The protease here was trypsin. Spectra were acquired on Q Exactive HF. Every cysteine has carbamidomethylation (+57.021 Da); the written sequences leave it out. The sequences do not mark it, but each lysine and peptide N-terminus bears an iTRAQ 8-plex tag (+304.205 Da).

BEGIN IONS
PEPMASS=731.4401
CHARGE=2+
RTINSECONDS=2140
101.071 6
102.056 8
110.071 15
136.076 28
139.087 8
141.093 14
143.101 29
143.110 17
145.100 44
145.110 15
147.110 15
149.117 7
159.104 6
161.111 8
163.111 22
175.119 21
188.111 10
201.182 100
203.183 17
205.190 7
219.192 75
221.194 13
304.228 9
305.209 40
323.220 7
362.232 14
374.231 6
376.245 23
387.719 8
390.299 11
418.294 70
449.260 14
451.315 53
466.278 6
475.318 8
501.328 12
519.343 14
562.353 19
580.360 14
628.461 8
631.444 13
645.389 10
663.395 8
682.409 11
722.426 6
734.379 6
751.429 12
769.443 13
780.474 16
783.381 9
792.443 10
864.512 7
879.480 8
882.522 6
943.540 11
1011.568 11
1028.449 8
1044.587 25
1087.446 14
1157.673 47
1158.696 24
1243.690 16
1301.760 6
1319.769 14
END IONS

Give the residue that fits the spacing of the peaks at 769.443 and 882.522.
The separation is 113.079, consistent with leucine or isoleucine (L/I) at residue mass 113.084.

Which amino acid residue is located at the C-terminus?
Residue: lysine (K).

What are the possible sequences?
1) LTYSIEK (prob. 99%)

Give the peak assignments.
451.315,y1 +K
580.360,y2 +E
780.474,y4 +SI
943.540,y5 +Y
1044.587,y6 +T
418.294,b1 +L
519.343,b2 +T
682.409,b3 +Y
769.443,b4 +S
882.522,b5 +I
1011.568,b6 +E
562.353,y2-H2O
501.328,b2-H2O
751.429,b4-H2O
864.512,b5-H2O
390.299,a1
102.056,immonium E
136.076,immonium Y

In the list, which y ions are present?
y1, y2, y4, y5 and y6.

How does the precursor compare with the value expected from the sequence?
Error -3.0 ppm vs. calculated m/z 731.4423.

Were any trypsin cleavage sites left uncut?
None.

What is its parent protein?
Cj-cadherin (C7M84_005465, A0A3R7PST9), residues 279 to 285 (not unique: other genes encoding it, 2).